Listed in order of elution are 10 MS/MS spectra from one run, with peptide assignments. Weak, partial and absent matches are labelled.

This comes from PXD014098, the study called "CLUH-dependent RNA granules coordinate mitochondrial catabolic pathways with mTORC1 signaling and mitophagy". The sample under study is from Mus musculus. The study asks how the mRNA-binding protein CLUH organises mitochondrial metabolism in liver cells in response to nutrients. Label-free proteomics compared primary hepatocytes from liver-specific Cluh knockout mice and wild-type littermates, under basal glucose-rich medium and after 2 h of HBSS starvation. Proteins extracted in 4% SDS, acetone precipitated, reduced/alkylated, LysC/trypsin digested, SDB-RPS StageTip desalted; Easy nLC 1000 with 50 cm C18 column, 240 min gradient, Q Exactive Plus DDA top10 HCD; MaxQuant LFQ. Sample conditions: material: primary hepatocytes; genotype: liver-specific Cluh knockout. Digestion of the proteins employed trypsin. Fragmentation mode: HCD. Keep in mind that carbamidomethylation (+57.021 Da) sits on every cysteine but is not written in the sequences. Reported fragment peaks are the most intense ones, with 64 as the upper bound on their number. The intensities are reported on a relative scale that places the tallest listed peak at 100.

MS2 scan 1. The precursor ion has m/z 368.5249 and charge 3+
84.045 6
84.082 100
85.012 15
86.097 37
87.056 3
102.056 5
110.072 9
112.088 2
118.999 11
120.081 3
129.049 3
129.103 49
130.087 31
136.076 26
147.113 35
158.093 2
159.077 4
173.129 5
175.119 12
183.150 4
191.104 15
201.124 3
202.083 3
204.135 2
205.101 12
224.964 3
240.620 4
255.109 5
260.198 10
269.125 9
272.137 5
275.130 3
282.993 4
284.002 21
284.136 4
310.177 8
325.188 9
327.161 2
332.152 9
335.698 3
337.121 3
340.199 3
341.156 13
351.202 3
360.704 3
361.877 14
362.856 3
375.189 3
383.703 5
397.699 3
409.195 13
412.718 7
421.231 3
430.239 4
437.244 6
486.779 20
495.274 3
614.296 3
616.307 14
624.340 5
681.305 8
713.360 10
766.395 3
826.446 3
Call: RDHASNIYK - 99%
Modifications: none | Elemental formula: C47H74N16O15 | Intensity explained: 59%
Assigned peaks:
84.082,imm K-17
86.097,imm L/I
87.056,imm N
110.072,imm H
112.088,imm R-17
129.103,y1-18
130.087,y1-17
136.076,imm Y
147.113,y1
205.101,b3^2
240.620,b4^2
255.109,b2-17
272.137,b2
275.130,b5-18^2
284.136,b5^2
310.177,y2
332.152,b6-18^2
341.156,b6^2
397.699,b7^2
409.195,b3
624.340,y5
681.305,b6

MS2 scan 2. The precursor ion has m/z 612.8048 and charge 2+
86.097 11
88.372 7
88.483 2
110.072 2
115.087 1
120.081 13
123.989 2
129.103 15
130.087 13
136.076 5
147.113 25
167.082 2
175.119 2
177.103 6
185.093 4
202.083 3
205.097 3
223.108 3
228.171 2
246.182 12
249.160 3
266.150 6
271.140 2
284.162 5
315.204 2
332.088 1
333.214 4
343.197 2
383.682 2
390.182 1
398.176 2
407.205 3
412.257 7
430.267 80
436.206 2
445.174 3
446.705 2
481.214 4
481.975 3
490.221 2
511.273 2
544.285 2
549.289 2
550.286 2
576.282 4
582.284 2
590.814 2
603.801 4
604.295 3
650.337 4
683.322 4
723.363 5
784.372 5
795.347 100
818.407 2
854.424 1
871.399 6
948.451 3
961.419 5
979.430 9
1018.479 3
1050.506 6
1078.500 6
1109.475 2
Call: SYRLCDPSVK - 99%
Modifications: only the fixed ones | Elemental formula: C52H85N15O17S | Intensity explained: 76%
Assigned peaks:
86.097,imm L/I
129.103,y1-18
130.087,y1-17
136.076,imm Y
147.113,y1
167.082,int PS-18
185.093,int PS
223.108,a2
228.171,y2-18
246.182,y2
266.150,int PSV-18
284.162,int PSV
315.204,y3-18
333.214,y3
390.182,b3-17
398.176,b6^2
407.205,b3
412.257,y4-18
430.267,y4
446.705,b7^2
481.214,b8-18^2
490.221,b8^2
603.801,precursor-18^2
604.295,precursor-17^2
795.347,b6
818.407,y7
961.419,b8-18
979.430,b8
1050.506,a9
1078.500,b9

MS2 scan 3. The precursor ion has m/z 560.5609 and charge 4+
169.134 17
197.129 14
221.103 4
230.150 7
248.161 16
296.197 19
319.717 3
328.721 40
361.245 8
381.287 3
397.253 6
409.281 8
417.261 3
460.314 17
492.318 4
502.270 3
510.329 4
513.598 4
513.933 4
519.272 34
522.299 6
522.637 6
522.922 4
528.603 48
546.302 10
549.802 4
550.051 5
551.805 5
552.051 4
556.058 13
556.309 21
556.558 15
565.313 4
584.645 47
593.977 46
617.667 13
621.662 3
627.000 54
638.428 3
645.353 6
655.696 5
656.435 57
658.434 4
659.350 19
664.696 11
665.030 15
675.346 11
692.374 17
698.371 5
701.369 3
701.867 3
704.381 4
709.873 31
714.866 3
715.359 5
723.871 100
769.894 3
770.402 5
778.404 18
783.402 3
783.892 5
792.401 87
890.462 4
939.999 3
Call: RFLEEATRVSQEHPVVLTK - 99%
Modifications: none | Elemental formula: C99H163N29O30 | Intensity explained: 76%
Assigned peaks:
169.134,int PV-28
197.129,int PV
230.150,y2-18
248.161,y2
296.197,int PVV
319.717,y6-18^2
328.721,y6^2
361.245,y3
397.253,y7^2
409.281,int PVVL
417.261,b3
460.314,y4
502.270,b8^2
510.329,int PVVLT
522.299,y14^3
522.637,y14^3 13C
528.603,b13^3
546.302,b4
551.805,b9^2
556.058,precursor-18^4
556.309,precursor-17^4
556.558,precursor-17^4 13C
565.313,y15^3
593.977,b15^3
627.000,b16^3
638.428,y6-18
656.435,y6
659.350,b11^2
664.696,b17^3
665.030,b17^3 13C
675.346,b5
698.371,b18^3
714.866,b12-18^2
715.359,b12-17^2
723.871,b12^2
783.402,b13-18^2
783.892,b13-17^2
792.401,b13^2
890.462,b15^2
939.999,b16^2

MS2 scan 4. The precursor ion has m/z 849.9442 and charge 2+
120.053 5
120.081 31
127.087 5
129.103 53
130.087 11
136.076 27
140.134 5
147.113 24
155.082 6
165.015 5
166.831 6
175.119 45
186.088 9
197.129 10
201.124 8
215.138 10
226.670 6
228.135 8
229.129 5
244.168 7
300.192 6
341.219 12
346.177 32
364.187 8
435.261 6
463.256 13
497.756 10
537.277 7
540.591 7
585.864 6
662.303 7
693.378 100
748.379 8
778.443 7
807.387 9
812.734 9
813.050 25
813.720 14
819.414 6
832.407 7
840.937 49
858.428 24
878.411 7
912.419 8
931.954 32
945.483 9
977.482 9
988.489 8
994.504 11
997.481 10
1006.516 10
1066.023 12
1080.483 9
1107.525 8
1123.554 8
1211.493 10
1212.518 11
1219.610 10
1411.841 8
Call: YSLVLEVSDSGAFRR - 90%
Modifications: none | Elemental formula: C75H119N21O24 | Intensity explained: 47%
Assigned peaks:
120.081,imm F
136.076,imm Y
175.119,y1
201.124,int SL
300.192,int SLV
346.177,b3-18
364.187,b3
435.261,a4
463.256,b4
497.756,y9^2
693.378,y6
840.937,precursor-18^2
878.411,y8-17
977.482,y9-17
988.489,b9-18
994.504,y9
1006.516,b9
1123.554,y10
1219.610,y11-17

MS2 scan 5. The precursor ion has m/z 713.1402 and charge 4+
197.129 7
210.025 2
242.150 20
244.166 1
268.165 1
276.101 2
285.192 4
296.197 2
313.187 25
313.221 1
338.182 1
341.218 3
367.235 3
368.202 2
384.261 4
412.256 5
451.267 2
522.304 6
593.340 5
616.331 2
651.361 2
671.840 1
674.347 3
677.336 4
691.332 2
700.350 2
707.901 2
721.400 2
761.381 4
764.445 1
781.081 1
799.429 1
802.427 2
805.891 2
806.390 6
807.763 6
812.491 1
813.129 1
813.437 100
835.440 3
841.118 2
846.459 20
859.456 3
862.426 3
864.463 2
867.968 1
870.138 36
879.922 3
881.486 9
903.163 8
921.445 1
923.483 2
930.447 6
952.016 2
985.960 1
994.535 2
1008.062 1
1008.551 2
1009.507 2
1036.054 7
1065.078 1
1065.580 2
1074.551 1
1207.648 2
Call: AAVAVPNRPPDAVLRDATSLNQAALYR - 99%
Modifications: none | Elemental formula: C124H205N39O38 | Intensity explained: 78%
Assigned peaks:
197.129,int VP
242.150,b3
268.165,int AVP
285.192,a4
313.187,b4
338.182,y2
341.218,int AVAV
367.235,int VAVP
368.202,int PNR
384.261,a5
412.256,b5
451.267,y3
522.304,y4
593.340,y5
677.336,int PNRPPD
721.400,y6
764.445,b15^2
781.081,y21^3
813.437,y22^3
835.440,y7
846.459,y23^3
870.138,y24^3
881.486,y16^2
903.163,y25^3
1008.062,b20^2
1036.054,y19^2
1065.078,b21^2
1065.580,b21^2 13C
1207.648,y11

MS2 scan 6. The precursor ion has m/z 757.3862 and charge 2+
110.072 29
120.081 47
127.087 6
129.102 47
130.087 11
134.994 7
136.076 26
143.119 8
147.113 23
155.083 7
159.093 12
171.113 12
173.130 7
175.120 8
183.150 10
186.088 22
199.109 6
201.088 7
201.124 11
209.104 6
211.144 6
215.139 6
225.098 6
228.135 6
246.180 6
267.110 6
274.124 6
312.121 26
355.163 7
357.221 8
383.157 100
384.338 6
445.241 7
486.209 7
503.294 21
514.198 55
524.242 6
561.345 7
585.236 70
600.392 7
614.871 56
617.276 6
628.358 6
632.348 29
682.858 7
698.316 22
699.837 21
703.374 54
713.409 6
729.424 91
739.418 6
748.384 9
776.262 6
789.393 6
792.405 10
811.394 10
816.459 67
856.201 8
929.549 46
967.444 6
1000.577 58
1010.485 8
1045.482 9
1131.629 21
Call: [Gln->pyro-Glu]-QAEAMALLAEAERK - 99%
Modifications: cyclisation to pyroglutamate on the N-terminus | Elemental formula: C64H108N18O22S | Intensity explained: 56%
Assigned peaks:
129.102,y1-18
130.087,y1-17
147.113,y1
155.083,a2
201.088,int AE
274.124,int AMA
312.121,b3
355.163,a4
383.157,b4
503.294,y4
514.198,b5
585.236,b6
632.348,y5
698.316,b7
703.374,y6
748.384,precursor-18^2
811.394,b8
816.459,y7
929.549,y8
1000.577,y9
1131.629,y10

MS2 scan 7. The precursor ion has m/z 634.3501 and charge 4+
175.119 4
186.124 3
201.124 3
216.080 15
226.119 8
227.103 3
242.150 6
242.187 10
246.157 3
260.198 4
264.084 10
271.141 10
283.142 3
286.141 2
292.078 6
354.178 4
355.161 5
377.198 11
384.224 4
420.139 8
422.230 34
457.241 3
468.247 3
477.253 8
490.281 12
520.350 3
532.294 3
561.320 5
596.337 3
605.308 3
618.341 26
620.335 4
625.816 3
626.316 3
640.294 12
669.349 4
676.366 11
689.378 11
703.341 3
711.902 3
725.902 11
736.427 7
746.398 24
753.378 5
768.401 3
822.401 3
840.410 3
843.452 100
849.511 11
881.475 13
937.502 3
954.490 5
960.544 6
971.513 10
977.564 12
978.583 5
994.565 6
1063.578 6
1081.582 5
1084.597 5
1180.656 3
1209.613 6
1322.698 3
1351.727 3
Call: LKPEQLGDISVGNVLQPGAGAIMAR - 99%
Modifications: none | Elemental formula: C110H188N32O34S | Intensity explained: 73%
Assigned peaks:
175.119,y1
201.124,int IS
226.119,int QP
227.103,int PE
242.150,int QL
242.187,b2
246.157,y2
271.141,int VGN
283.142,int QPG
286.141,int LGD
354.178,int QPGA
355.161,int PEQ
377.198,y3
384.224,int GNVL
422.230,y9^2
468.247,int PEQL
490.281,y4
532.294,b10-18^2
561.320,y5
596.337,b5
618.341,y6
640.294,int PEQLGD
669.349,y14-17^2
676.366,b13^2
689.378,y7
725.902,b14^2
746.398,y8
843.452,y9
881.475,b8
954.490,y10-17
971.513,y10
994.565,b9
1063.578,b10-18
1081.582,b10
1084.597,y11
1180.656,b11
1351.727,b13

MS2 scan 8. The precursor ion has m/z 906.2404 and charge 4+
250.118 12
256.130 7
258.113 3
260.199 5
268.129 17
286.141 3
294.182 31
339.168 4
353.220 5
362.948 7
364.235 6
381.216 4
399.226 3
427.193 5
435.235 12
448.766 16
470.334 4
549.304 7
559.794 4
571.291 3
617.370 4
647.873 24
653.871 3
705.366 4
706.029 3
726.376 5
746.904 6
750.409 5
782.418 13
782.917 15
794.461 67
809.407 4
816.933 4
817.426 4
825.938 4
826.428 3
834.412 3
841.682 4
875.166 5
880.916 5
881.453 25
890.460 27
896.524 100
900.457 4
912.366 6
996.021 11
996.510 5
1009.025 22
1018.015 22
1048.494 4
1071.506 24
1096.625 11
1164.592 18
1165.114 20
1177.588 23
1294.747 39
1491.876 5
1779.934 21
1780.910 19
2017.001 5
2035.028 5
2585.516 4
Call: LIHTLDDRTQLWASEPGTPPVPTSLPSQNPILK - 90%
Modifications: none | Elemental formula: C163H261N43O50 | Intensity explained: 71%
Assigned peaks:
256.130,int PGT
260.199,y2
268.129,int PTS-18
286.141,int PTS
294.182,int PPV
364.235,b3
399.226,int PTSL
427.193,int PSQN
448.766,y8^2
470.334,y4
549.304,int PGTPPV
647.873,y12^2
653.871,b11^2
746.904,b12^2
782.418,b13^2
782.917,b13^2 13C
794.461,y15^2
816.933,b14-18^2
817.426,b14-17^2
825.938,b14^2
881.453,b15-18^2
890.460,b15^2
896.524,y8
1009.025,b18-18^2
1018.015,b18^2
1096.625,y10
1164.592,b21^2
1294.747,y12
1779.934,b15
2017.001,b18-18
2035.028,b18

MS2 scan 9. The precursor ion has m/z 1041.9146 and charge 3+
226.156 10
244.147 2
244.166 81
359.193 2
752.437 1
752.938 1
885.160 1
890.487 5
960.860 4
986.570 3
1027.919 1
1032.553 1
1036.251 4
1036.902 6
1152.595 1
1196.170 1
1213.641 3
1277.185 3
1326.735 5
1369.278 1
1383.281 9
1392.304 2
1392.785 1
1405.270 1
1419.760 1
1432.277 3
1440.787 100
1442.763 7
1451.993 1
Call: IILDELVQRGHEVTVLRPSAYYVLDPK - 60%
Assigned peaks:
226.156,y2-18
244.166,y2
359.193,y3
986.570,b17^2
1152.595,y10
1277.185,b22^2
1326.735,b23^2
1383.281,b24^2
1432.277,b25-17^2
1440.787,b25^2

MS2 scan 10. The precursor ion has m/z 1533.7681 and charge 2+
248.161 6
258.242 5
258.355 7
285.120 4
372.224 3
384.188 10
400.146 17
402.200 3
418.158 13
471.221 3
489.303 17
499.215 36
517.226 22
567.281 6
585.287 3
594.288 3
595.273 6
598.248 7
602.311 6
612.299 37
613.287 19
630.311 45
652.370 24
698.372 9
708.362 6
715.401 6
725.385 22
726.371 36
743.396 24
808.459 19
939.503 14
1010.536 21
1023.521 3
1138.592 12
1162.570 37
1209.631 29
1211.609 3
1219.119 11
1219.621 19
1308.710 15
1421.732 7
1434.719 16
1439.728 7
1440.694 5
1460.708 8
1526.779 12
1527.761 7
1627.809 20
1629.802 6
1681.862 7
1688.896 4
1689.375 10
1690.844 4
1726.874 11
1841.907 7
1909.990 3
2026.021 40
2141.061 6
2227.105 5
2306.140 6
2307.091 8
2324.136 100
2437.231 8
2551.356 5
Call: DSNTVLLPSNPSDVTSMVAQAMGVYGALTK - 99%
Modifications: none | Elemental formula: C131H216N34O46S2 | Intensity explained: 83%
Assigned peaks:
248.161,y2
400.146,b4-18
402.200,int SNTV
418.158,b4
489.303,y5
499.215,b5-18
517.226,b5
598.248,int PSNPSD
612.299,b6-18
613.287,b6-17
630.311,b6
652.370,y6
715.401,a7
725.385,b7-18
726.371,b7-17
743.396,b7
808.459,y8
939.503,y9
1010.536,y10
1023.521,b10-18
1138.592,b11
1162.570,y23^2
1209.631,y12
1219.119,y24^2
1219.621,y24^2 13C
1308.710,y13
1421.732,y14-18
1439.728,b14
1526.779,y15
1627.809,b16
1726.874,y17
1841.907,y18
2026.021,y20
2227.105,y22
2306.140,y23-18
2307.091,y23-17
2324.136,y23
2437.231,y24